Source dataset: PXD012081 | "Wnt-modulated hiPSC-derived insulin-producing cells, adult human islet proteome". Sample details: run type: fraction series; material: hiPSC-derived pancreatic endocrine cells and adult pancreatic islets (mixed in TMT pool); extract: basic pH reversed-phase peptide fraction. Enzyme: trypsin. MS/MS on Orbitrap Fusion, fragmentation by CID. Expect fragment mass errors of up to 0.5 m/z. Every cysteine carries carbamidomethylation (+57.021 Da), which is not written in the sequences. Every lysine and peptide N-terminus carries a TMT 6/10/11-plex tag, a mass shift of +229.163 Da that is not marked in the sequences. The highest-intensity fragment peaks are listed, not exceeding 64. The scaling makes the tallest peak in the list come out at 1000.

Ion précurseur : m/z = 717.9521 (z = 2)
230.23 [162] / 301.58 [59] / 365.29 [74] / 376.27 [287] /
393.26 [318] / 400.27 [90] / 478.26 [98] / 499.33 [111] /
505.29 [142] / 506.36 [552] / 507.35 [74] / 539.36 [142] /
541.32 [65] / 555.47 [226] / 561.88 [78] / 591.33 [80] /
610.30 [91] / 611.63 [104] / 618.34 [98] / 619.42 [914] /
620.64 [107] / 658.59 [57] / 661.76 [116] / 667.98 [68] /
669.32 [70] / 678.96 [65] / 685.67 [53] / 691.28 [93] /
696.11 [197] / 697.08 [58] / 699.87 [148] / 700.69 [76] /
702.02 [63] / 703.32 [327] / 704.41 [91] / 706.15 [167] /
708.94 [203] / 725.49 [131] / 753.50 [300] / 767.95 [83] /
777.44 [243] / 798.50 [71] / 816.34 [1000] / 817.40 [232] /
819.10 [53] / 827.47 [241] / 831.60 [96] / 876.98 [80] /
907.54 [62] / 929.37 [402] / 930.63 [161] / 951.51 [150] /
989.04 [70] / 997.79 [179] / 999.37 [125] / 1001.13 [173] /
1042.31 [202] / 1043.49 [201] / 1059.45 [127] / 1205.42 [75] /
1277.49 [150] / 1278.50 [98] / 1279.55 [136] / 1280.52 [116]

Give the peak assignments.
y1: 376.27
y2: 505.29
y3: 618.34
y5: 816.34
y6: 929.37
b1: 393.26
b2: 506.36
b3: 619.42
b6: 930.63
b7: 1059.45
y5-H2O: 798.50
a1: 365.29
a2: 478.26
a3: 591.33
prec-H2O++: 708.94
b2 iso1: 507.35

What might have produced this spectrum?
YILPTLEK
Confidence: 99%